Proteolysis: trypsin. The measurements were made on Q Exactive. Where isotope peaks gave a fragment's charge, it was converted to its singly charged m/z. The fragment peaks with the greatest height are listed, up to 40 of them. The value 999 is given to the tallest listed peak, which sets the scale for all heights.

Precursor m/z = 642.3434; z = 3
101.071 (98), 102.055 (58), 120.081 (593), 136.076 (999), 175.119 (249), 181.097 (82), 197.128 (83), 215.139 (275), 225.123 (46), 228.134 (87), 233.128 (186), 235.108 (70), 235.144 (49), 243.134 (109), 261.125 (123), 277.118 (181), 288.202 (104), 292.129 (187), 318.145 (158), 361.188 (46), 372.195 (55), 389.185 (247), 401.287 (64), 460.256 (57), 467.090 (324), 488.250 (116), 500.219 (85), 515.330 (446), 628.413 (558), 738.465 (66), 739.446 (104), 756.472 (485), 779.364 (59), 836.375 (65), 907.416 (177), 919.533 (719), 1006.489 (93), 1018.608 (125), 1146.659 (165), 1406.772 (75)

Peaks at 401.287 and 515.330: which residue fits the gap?
The observed gap, 114.043, agrees with the residue mass of asparagine (N), 114.043.

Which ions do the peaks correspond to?
mz,ion
175.119,y1 +R
288.202,y2 +L
401.287,y3 +I
515.330,y4 +N
628.413,y5 +I
756.472,y6 +Q
919.533,y7 +Y
1018.608,y8 +V
1146.659,y10 +GA
1406.772,y12 +PY
243.134,b2 +EL
779.364,b6
836.375,b7 +G
907.416,b8 +A
1006.489,b9 +V
739.446,y6-NH3
225.123,b2-H2O
372.195,b3-H2O
102.055,a1
215.139,a2
228.134,internal-IN
233.128,internal-PY-CO
261.125,internal-PY
277.118,internal-FE
292.129,internal-YQ
318.145,internal-PYG
389.185,internal-PYGA
488.250,internal-PYGAV
101.071,Q immonium
120.081,F immonium
136.076,Y immonium

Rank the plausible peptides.
ELFEPYGAVYQINILR
Estimated probability: 0.99